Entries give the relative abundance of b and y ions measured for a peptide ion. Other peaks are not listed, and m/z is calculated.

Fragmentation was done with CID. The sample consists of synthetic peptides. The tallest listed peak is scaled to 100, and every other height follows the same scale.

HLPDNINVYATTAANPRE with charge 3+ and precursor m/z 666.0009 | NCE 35
251.150: 5% (b(2))
258.132: 1% (y(4)^2)
289.140: 1% (b(5)^2)
304.162: 1% (y(2))
329.169: 1% (y(6)^2)
345.682: 1% (b(6)^2)
379.693: 1% (y(7)^2)
401.214: 53% (y(3))
430.217: 3% (y(8)^2)
452.238: 13% (b(8)^2)
463.230: 1% (b(4))
465.736: 1% (y(9)^2)
515.257: 55% (y(4))
533.769: 7% (b(9)^2)
547.267: 3% (y(10)^2)
569.288: 22% (b(10)^2)
577.273: 2% (b(5))
586.294: 87% (y(5))
596.801: 1% (y(11)^2)
619.812: 19% (b(11)^2)
657.331: 22% (y(6))
670.336: 1% (b(12)^2)
690.357: 4% (b(6))
705.854: 34% (b(13)^2)
710.365: 1% (y(13)^2)
741.373: 100% (b(14)^2)
758.379: 14% (y(7))
767.386: 2% (y(14)^2)
798.394: 85% (b(15)^2)
804.400: 7% (b(7))
824.900: 1% (y(15)^2)
846.921: 3% (b(16)^2)
859.427: 12% (y(8))
873.426: 3% (y(16)^2)
903.468: 13% (b(8))
924.971: 28% (b(17)^2)
929.968: 1% (y(17)^2)
930.464: 4% (y(9))
1066.532: 4% (b(9))
1093.527: 3% (y(10))
1137.569: 5% (b(10))
1192.596: 1% (y(11))
1238.616: 2% (b(11))
1306.639: 1% (y(12))
1339.664: 1% (b(12))

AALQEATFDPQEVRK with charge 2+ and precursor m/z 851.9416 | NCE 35
256.166: 1% (b(3))
303.214: 1% (y(2))
384.224: 1% (b(4))
402.282: 3% (y(3))
436.235: 1% (y(7)^2)
513.267: 4% (b(5))
531.325: 1% (y(4))
560.293: 1% (y(9)^2)
584.304: 3% (b(6))
595.812: 1% (y(10)^2)
659.383: 1% (y(5))
660.333: 1% (y(11)^2)
685.352: 4% (b(7))
724.362: 3% (y(12)^2)
756.436: 100% (y(6))
778.889: 1% (b(14)^2)
780.904: 7% (y(13)^2)
816.423: 1% (y(14)^2)
832.420: 5% (b(8))
871.463: 9% (y(7))
947.447: 23% (b(9))
1018.532: 9% (y(8))
1044.500: 1% (b(10))
1119.579: 13% (y(9))
1172.558: 1% (b(11))
1190.616: 11% (y(10))
1301.601: 2% (b(12))
1319.659: 6% (y(11))
1400.669: 1% (b(13))
1447.718: 1% (y(12))
1556.770: 1% (b(14))
1560.802: 1% (y(13))

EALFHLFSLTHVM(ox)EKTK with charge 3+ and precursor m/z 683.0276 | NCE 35
201.087: 2% (b(2))
248.160: 4% (y(2))
314.171: 7% (b(3))
356.195: 1% (b(6)^2)
376.205: 11% (y(6)^2)
376.255: 11% (y(3))
444.734: 6% (y(7)^2)
461.239: 4% (b(4))
473.245: 3% (b(8)^2)
495.258: 12% (y(8)^2)
505.298: 5% (y(4))
529.787: 23% (b(9)^2)
551.800: 5% (y(9)^2)
580.311: 16% (b(10)^2)
595.316: 12% (y(10)^2)
598.298: 12% (b(5))
648.840: 12% (b(11)^2)
652.333: 23% (y(5))
668.850: 47% (y(11)^2)
698.375: 5% (b(12)^2)
711.382: 9% (b(6))
725.392: 51% (y(12)^2)
751.402: 16% (y(6))
793.922: 100% (y(13)^2)
836.414: 11% (b(14)^2)
858.451: 12% (b(7))
867.456: 62% (y(14)^2)
888.461: 8% (y(7))
900.461: 15% (b(15)^2)
923.998: 31% (y(15)^2)
945.483: 3% (b(8))
950.985: 16% (b(16)^2)
989.508: 3% (y(8))
1058.567: 2% (b(9))
1102.593: 2% (y(9))
1159.615: 3% (b(10))
1296.674: 1% (b(11))
1336.693: 1% (y(11))
1395.742: 1% (b(12))
1449.777: 1% (y(12))

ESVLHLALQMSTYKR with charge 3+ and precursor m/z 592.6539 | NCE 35
175.119: 1% (y(1))
217.082: 1% (b(2))
284.166: 3% (y(4)^2)
303.214: 2% (y(2))
316.150: 4% (b(3))
327.682: 8% (y(5)^2)
393.202: 6% (y(6)^2)
429.234: 4% (b(4))
432.253: 2% (b(8)^2)
457.232: 5% (y(7)^2)
466.277: 12% (y(3))
496.282: 8% (b(9)^2)
513.774: 16% (y(8)^2)
549.292: 45% (y(9)^2)
561.802: 6% (b(10)^2)
566.293: 9% (b(5))
567.325: 17% (y(4))
605.834: 31% (y(10)^2)
654.357: 30% (y(5))
674.364: 100% (y(11)^2)
679.377: 3% (b(6))
730.906: 41% (y(12)^2)
737.374: 1% (b(13)^2)
750.414: 6% (b(7))
785.397: 26% (y(6))
801.421: 3% (b(14)^2)
863.499: 4% (b(8))
913.456: 3% (y(7))
991.557: 4% (b(9))
1026.540: 1% (y(8))
1097.577: 2% (y(9))
1122.598: 1% (b(10))
1209.630: 1% (b(11))
1210.661: 1% (y(10))

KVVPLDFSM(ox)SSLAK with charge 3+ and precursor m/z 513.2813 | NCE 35
147.113: 2% (y(1))
166.121: 1% (y(3)^2)
218.150: 7% (y(2))
228.171: 1% (b(2))
253.153: 1% (y(5)^2)
269.192: 1% (b(5)^2)
326.670: 12% (y(6)^2)
326.705: 12% (b(6)^2)
327.239: 44% (b(3))
331.234: 5% (y(3))
370.186: 22% (y(7)^2)
400.239: 14% (b(7)^2)
418.266: 9% (y(4))
424.292: 4% (b(4))
443.721: 52% (y(8)^2)
443.755: 52% (b(8)^2)
501.234: 73% (y(9)^2)
505.298: 30% (y(5))
537.376: 9% (b(5))
557.776: 3% (y(10)^2)
560.789: 9% (b(10)^2)
604.305: 6% (b(11)^2)
606.302: 100% (y(11)^2)
652.333: 80% (y(6))
652.403: 80% (b(6))
655.837: 5% (y(12)^2)
660.847: 22% (b(12)^2)
696.366: 58% (b(13)^2)
705.371: 1% (y(13)^2)
739.365: 32% (y(7))
799.471: 12% (b(7))
886.434: 8% (y(8))
886.503: 8% (b(8))
1001.461: 2% (y(9))
1033.539: 1% (b(9))
1207.603: 1% (b(11))
1211.598: 1% (y(11))

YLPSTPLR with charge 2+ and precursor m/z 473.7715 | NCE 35
175.119: 1% (y(1))
277.155: 29% (b(2))
335.698: 100% (y(6)^2)
374.207: 1% (b(3))
385.256: 2% (y(3))
392.240: 1% (y(7)^2)
461.239: 1% (b(4))
486.303: 1% (y(4))
562.287: 1% (b(5))
573.336: 1% (y(5))
659.340: 1% (b(6))
670.388: 61% (y(6))
772.424: 1% (b(7))
783.472: 1% (y(7))

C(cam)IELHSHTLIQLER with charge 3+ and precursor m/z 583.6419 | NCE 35
175.119: 2% (y(1))
209.126: 1% (y(3)^2)
273.156: 1% (y(4)^2)
274.122: 9% (b(2))
304.162: 3% (y(2))
327.157: 2% (b(5)^2)
329.698: 3% (y(5)^2)
386.240: 3% (y(6)^2)
403.165: 8% (b(3))
417.246: 12% (y(3))
436.764: 5% (y(7)^2)
439.203: 8% (b(7)^2)
489.727: 15% (b(8)^2)
505.293: 7% (y(8)^2)
516.249: 7% (b(4))
545.304: 33% (y(4))
546.269: 30% (b(9)^2)
548.809: 12% (y(9)^2)
602.811: 8% (b(10)^2)
617.339: 19% (y(10)^2)
653.308: 9% (b(5))
658.388: 37% (y(5))
666.840: 7% (b(11)^2)
673.881: 22% (y(11)^2)
723.382: 4% (b(12)^2)
738.402: 100% (y(12)^2)
740.340: 5% (b(6))
771.472: 17% (y(6))
787.903: 6% (b(13)^2)
794.944: 7% (y(13)^2)
872.520: 12% (y(7))
877.398: 4% (b(7))
978.446: 1% (b(8))
1009.579: 2% (y(8))
1091.530: 1% (b(9))
1096.611: 1% (y(9))
1204.614: 1% (b(10))

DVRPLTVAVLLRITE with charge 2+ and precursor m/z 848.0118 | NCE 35
249.108: 1% (y(2))
362.192: 1% (y(3))
371.204: 2% (b(3))
391.232: 1% (b(7)^2)
422.269: 1% (y(7)^2)
426.751: 1% (b(8)^2)
468.257: 1% (b(4))
476.285: 1% (b(9)^2)
507.321: 1% (y(9)^2)
518.293: 1% (y(4))
532.827: 1% (b(10)^2)
557.845: 1% (y(10)^2)
581.341: 1% (b(5))
589.369: 1% (b(11)^2)
614.387: 1% (y(11)^2)
631.377: 1% (y(5))
662.914: 1% (y(12)^2)
667.419: 2% (b(12)^2)
682.388: 1% (b(6))
723.961: 1% (b(13)^2)
740.964: 3% (y(13)^2)
744.461: 1% (y(6))
774.485: 4% (b(14)^2)
781.457: 2% (b(7))
790.498: 100% (y(14)^2)
843.530: 1% (y(7))
852.494: 1% (b(8))
914.567: 1% (y(8))
951.562: 1% (b(9))
1013.635: 1% (y(9))
1064.646: 1% (b(10))
1114.683: 1% (y(10))
1177.730: 1% (b(11))
1227.767: 1% (y(11))
1324.820: 9% (y(12))
1333.831: 1% (b(12))
1446.916: 1% (b(13))
1480.921: 1% (y(13))
1547.963: 1% (b(14))

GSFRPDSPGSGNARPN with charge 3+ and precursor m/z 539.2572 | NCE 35
229.130: 1% (y(4)^2)
230.114: 20% (y(2))
273.145: 1% (b(5)^2)
286.151: 6% (y(5)^2)
292.129: 2% (b(3))
314.662: 8% (y(6)^2)
358.178: 21% (y(7)^2)
374.175: 7% (b(7)^2)
386.215: 32% (y(3))
422.701: 20% (b(8)^2)
435.215: 95% (y(9)^2)
448.230: 5% (b(4))
451.212: 34% (b(9)^2)
457.252: 43% (y(4))
478.731: 3% (y(10)^2)
494.728: 55% (b(10)^2)
523.239: 20% (b(11)^2)
545.283: 1% (b(5))
571.295: 72% (y(5))
580.260: 36% (b(12)^2)
584.771: 2% (y(12)^2)
615.779: 26% (b(13)^2)
628.316: 60% (y(6))
660.310: 6% (b(6))
662.821: 2% (y(13)^2)
693.829: 55% (b(14)^2)
715.348: 24% (y(7))
736.355: 41% (y(14)^2)
742.355: 7% (b(15)^2)
747.342: 100% (b(7))
772.370: 9% (y(8))
779.871: 1% (y(15)^2)
844.395: 2% (b(8))
869.422: 9% (y(9))
901.416: 13% (b(9))
956.454: 1% (y(10))
988.448: 6% (b(10))
1045.470: 2% (b(11))

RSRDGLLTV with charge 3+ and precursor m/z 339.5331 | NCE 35
118.086: 6% (y(1))
219.134: 3% (y(2))
244.140: 1% (b(2))
258.138: 1% (b(4)^2)
286.649: 1% (b(5)^2)
332.218: 1% (y(3))
343.191: 2% (b(6)^2)
387.229: 1% (y(7)^2)
399.733: 23% (b(7)^2)
400.242: 23% (b(3))
445.302: 1% (y(4))
450.257: 100% (b(8)^2)
502.324: 1% (y(5))
515.268: 1% (b(4))
572.290: 1% (b(5))
617.350: 1% (y(6))
685.374: 1% (b(6))

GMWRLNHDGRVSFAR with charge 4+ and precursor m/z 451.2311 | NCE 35
175.119: 2% (y(1))
189.069: 2% (b(2))
197.116: 1% (y(3)^2)
245.814: 1% (y(6)^3)
246.156: 1% (y(2))
266.128: 1% (b(4)^2)
290.166: 1% (y(5)^2)
299.150: 1% (b(7)^3)
303.163: 1% (y(8)^3)
322.671: 1% (b(5)^2)
337.492: 1% (b(8)^3)
348.849: 9% (y(9)^3)
368.217: 1% (y(6)^2)
375.149: 1% (b(3))
379.692: 1% (b(6)^2)
393.224: 2% (y(3))
396.727: 24% (y(7)^2)
424.558: 2% (y(11)^3)
441.556: 5% (b(11)^3)
454.241: 1% (y(8)^2)
470.567: 1% (b(12)^3)
476.592: 6% (y(12)^3)
480.257: 2% (y(4))
505.735: 4% (b(8)^2)
519.589: 1% (b(13)^3)
522.770: 8% (y(9)^2)
531.250: 2% (b(4))
538.618: 100% (y(13)^3)
543.269: 1% (b(14)^3)
579.325: 3% (y(5))
579.792: 3% (y(10)^2)
582.299: 2% (y(14)^3)
612.296: 1% (b(10)^2)
636.334: 2% (y(11)^2)
644.334: 1% (b(5))
705.346: 1% (b(12)^2)
714.384: 1% (y(12)^2)
735.426: 1% (y(6))
758.377: 2% (b(6))
778.881: 1% (b(13)^2)
792.448: 1% (y(7))
807.424: 1% (y(13)^2)
814.399: 1% (b(14)^2)
907.474: 1% (y(8))
1044.533: 1% (y(9))

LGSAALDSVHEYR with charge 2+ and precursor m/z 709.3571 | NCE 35
258.145: 1% (b(3))
329.182: 1% (b(4))
338.182: 37% (y(2))
400.219: 12% (b(5))
453.209: 3% (y(7)^2)
467.225: 33% (y(3))
509.751: 7% (y(8)^2)
513.303: 9% (b(6))
545.270: 23% (y(9)^2)
580.788: 17% (y(10)^2)
604.284: 79% (y(4))
622.301: 6% (b(12)^2)
624.304: 29% (y(11)^2)
628.330: 17% (b(7))
652.815: 25% (y(12)^2)
703.352: 12% (y(5))
790.384: 67% (y(6))
814.430: 7% (b(9))
905.411: 100% (y(7))
951.489: 25% (b(10))
1018.495: 73% (y(8))
1080.532: 47% (b(11))
1089.532: 31% (y(9))
1160.569: 6% (y(10))
1243.595: 13% (b(12))
1247.601: 1% (y(11))
1304.623: 1% (y(12))

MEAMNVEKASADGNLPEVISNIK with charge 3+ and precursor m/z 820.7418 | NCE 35
260.197: 1% (y(2))
261.090: 1% (b(2))
332.127: 2% (b(3))
374.240: 2% (y(3))
450.263: 20% (y(8)^2)
461.272: 13% (y(4))
463.168: 3% (b(4))
506.806: 2% (y(9)^2)
546.247: 3% (b(10)^2)
574.356: 11% (y(5))
577.211: 2% (b(5))
592.338: 3% (y(11)^2)
639.279: 8% (b(12)^2)
667.789: 3% (b(13)^2)
673.424: 9% (y(6))
676.279: 6% (b(6))
685.370: 5% (y(13)^2)
724.811: 22% (b(14)^2)
764.404: 10% (y(15)^2)
781.353: 80% (b(15)^2)
802.467: 52% (y(7))
805.322: 7% (b(7))
828.452: 1% (y(16)^2)
892.973: 5% (y(17)^2)
894.401: 7% (b(17)^2)
899.520: 100% (y(8))
933.417: 6% (b(8))
942.507: 5% (y(18)^2)
943.935: 4% (b(18)^2)
999.529: 6% (y(19)^2)
1000.477: 16% (b(19)^2)
1004.454: 2% (b(9))
1012.604: 10% (y(9))
1043.993: 6% (b(20)^2)
1065.049: 10% (y(20)^2)
1091.486: 20% (b(10))
1101.014: 15% (b(21)^2)
1126.647: 4% (y(10))
1157.556: 7% (b(22)^2)
1162.523: 3% (b(11))
1183.668: 5% (y(11))
1277.550: 2% (b(12))
1298.695: 3% (y(12))
1334.572: 1% (b(13))
1448.614: 3% (b(14))
1527.801: 1% (y(15))
1561.698: 7% (b(15))

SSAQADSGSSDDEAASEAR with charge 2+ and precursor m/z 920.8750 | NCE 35
374.167: 5% (b(4))
375.199: 7% (y(3))
445.204: 9% (b(5))
462.231: 38% (y(4))
482.204: 1% (y(9)^2)
533.268: 44% (y(5))
560.231: 21% (b(6))
604.305: 58% (y(6))
641.263: 2% (y(13)^2)
647.263: 16% (b(7))
698.777: 1% (y(14)^2)
704.285: 13% (b(8))
733.348: 20% (y(7))
734.295: 6% (y(15)^2)
791.317: 21% (b(9))
798.324: 29% (y(16)^2)
833.843: 33% (y(17)^2)
848.374: 27% (y(8))
877.359: 3% (y(18)^2)
878.349: 9% (b(10))
963.401: 31% (y(9))
993.376: 15% (b(11))
1050.433: 50% (y(10))
1108.402: 15% (b(12))
1137.465: 41% (y(11))
1194.487: 76% (y(12))
1237.445: 25% (b(13))
1281.519: 100% (y(13))
1308.482: 29% (b(14))
1379.519: 24% (b(15))
1396.546: 77% (y(14))
1466.551: 11% (b(16))
1467.583: 67% (y(15))
1595.594: 38% (b(17))
1595.642: 38% (y(16))
1666.631: 7% (b(18))
1666.679: 7% (y(17))